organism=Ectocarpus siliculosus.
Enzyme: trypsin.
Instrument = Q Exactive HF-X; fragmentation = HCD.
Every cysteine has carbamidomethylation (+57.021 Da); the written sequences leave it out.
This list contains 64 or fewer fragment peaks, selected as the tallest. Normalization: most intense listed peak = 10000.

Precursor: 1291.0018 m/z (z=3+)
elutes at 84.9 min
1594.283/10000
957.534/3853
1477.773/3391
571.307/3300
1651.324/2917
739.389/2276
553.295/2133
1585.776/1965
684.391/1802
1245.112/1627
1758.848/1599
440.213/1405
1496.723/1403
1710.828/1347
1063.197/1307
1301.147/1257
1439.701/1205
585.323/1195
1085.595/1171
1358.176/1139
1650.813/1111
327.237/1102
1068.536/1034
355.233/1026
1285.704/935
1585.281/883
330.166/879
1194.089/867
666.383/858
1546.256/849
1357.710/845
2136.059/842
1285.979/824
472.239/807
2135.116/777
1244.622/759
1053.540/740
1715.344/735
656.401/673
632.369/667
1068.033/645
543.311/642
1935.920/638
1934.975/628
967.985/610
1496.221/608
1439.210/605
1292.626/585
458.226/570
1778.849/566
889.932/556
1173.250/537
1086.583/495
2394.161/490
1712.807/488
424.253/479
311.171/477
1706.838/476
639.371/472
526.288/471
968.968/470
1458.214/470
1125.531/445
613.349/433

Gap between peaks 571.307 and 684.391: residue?
It works out to 113.084, which fits leucine or isoleucine (L/I) (residue mass 113.084).

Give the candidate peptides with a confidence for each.
VAALSELPVNYILTHDSIGVGEDGPTHQPVETVSGLR
ID confidence: 0.99

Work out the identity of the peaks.
311.171,internal PVN
327.237,a4
330.166,internal LSE
355.233,b4
424.253,b5-H2O
526.288,internal PVETV
543.311,y10 2+
553.295,b6-H2O
571.307,b6
632.369,y6
656.401,a7
666.383,b7-H2O
684.391,b7
739.389,y14 2+
889.932,y17 2+
957.534,y9
967.985,y19 2+
1068.033,y21 2+
1068.536,y21 2+ isotope
1085.595,y10
1125.531,y22 2+
1194.089,y23 2+
1244.622,y24 2+
1292.626,y25-NH3 2+
1301.147,y25 2+
1357.710,y26 2+
1439.210,y27 2+
1439.701,y27 2+ isotope
1477.773,y14
1496.221,y28 2+
1496.723,y28 2+ isotope
1585.281,y30-H2O 2+
1585.776,y30-NH3 2+
1594.283,y30 2+
1706.838,y32-NH3 2+
1715.344,y32 2+
1778.849,y17
1934.975,y19

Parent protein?
transketolase (Esi_0002_0327, D7FQF5), residues 514 to 550.

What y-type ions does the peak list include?
y6, y9, y10, y14, y17, y19, y21, y22, y23, y24, y25, y26, y27, y28, y30 and y32.